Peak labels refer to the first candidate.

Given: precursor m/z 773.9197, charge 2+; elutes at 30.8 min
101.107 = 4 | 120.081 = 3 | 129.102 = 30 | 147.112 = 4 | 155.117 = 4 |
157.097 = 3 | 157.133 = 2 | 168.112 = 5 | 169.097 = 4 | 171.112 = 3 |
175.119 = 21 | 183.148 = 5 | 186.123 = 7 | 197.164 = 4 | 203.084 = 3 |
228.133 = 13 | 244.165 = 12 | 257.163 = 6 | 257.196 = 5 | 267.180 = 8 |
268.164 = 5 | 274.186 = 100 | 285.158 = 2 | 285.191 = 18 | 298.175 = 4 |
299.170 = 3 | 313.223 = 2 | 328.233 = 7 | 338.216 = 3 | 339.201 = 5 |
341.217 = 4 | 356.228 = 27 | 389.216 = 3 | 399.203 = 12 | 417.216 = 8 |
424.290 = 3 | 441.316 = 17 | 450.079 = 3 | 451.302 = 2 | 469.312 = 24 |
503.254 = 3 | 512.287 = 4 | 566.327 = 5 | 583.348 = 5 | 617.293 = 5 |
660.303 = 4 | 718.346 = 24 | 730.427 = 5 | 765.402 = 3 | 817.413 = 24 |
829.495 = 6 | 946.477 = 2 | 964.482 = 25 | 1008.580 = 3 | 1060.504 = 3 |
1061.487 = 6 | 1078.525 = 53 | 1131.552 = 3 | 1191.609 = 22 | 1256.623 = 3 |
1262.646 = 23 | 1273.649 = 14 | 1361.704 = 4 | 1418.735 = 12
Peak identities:
ion	m/z
y1 +R	175.12
y2 +V	274.19
y3 +D	389.22
y4 +N	503.25
y5 +N	617.29
y6 +T	718.35
y7 +V	817.41
y8 +F	964.48
y9 +N	1078.53
y10 +I	1191.61
y11 +A	1262.65
y12 +V	1361.70
y13 +G	1418.74
b2 +KG	186.12
b3 +V	285.19
b4 +A	356.23
b5 +I	469.31
b7 +NF	730.43
b8 +V	829.50
b12	1273.65
y2-NH3	257.16
y8-H2O	946.48
b2-H2O	168.11
b2-NH3	169.10
b3-H2O	267.18
b3-NH3	268.16
b4-H2O	338.22
b4-NH3	339.20
b5-H2O	451.30
b6-NH3	566.33
b12-NH3	1256.62
a1	101.11
a3	257.20
a4	328.23
a5	441.32
prec-NH3++	765.40
int GV-CO	129.10
int GV	157.10
int VA	171.11
int IN	228.13
int AIN	299.17
int GVAI	341.22
immonium F	120.08
Best match: KGVAINFVTNNDVR
Reliability: confident, 99%
Other contenders: n/a
Elemental formula: C67H111N21O21
Calculated mass: 1545.8263 Da
Precursor error: -1.0 ppm
Intensity explained: 86%
Bond coverage: 13 of 13

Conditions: Derived from Prorocentrum donghaiense. The sample: material: cells (field phytoplankton); setting: coastal sea, dinoflagellate bloom area; extract: tryptic peptides, high-pH reversed-phase fraction. Cleaved with trypsin. Spectra from Q Exactive HF, fragmentation method HCD.